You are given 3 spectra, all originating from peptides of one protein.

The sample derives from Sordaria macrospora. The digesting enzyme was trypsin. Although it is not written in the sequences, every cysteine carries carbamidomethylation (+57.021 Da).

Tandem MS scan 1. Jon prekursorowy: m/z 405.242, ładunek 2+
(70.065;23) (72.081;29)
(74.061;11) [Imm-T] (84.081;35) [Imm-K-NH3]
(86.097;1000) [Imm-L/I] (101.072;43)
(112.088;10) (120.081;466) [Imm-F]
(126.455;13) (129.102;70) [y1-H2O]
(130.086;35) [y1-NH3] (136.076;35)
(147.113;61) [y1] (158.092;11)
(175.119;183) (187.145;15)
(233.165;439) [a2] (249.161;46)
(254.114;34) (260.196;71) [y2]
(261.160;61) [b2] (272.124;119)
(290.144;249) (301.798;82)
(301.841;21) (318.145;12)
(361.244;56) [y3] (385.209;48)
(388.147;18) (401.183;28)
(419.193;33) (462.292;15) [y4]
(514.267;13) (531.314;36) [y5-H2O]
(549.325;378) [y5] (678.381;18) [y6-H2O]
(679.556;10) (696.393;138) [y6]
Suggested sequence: LFSTTIK - 99%

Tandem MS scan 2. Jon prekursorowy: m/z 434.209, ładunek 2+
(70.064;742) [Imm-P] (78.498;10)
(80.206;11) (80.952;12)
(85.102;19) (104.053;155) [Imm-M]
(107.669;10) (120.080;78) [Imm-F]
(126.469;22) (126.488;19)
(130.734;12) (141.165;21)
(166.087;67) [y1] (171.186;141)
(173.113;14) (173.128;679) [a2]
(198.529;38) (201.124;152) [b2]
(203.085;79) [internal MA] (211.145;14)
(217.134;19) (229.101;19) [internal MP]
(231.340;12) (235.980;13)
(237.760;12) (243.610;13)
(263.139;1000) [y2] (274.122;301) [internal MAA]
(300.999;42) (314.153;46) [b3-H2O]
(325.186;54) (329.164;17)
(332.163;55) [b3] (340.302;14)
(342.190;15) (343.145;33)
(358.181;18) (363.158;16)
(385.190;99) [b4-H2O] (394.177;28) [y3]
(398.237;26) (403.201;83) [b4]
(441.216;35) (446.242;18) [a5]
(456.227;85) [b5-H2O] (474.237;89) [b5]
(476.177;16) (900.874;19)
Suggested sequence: SLMAAMPF - 99%

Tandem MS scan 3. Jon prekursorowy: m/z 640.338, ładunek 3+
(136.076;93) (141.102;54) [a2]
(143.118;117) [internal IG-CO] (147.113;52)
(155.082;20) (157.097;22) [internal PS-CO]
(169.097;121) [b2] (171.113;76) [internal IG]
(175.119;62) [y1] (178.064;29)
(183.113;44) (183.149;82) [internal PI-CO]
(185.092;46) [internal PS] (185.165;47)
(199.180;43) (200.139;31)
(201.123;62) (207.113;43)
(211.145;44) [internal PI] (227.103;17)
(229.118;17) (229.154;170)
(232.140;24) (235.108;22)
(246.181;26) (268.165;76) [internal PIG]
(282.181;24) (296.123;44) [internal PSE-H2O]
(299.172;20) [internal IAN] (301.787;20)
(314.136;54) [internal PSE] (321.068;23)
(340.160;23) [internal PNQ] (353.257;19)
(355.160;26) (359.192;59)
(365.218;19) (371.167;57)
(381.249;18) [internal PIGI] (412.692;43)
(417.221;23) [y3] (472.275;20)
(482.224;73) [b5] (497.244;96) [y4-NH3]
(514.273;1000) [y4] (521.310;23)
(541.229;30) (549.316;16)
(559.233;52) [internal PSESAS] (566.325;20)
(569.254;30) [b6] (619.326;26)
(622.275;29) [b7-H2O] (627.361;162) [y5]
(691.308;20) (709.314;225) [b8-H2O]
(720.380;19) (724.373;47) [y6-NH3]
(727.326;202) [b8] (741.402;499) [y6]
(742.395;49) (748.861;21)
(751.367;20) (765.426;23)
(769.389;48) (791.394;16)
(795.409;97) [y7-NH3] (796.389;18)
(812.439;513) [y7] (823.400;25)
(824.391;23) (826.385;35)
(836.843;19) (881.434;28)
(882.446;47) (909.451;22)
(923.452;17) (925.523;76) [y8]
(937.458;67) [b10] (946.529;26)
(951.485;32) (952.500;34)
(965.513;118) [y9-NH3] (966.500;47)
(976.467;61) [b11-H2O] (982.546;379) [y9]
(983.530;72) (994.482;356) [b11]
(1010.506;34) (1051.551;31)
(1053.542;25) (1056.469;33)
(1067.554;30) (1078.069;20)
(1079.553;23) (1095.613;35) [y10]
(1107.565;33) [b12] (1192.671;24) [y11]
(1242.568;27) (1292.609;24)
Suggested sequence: PAPSESASPIGIANLPNQR - 99%

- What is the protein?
  Septin-type G domain-containing protein (SMACR_02641, A0A8S9A615).

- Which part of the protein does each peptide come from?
  PAPSESASPIGIANLPNQR (3-21), LFSTTIK (51-57), SLMAAMPF (223-230).

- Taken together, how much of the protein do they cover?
  Coverage 9% (34/385 residues).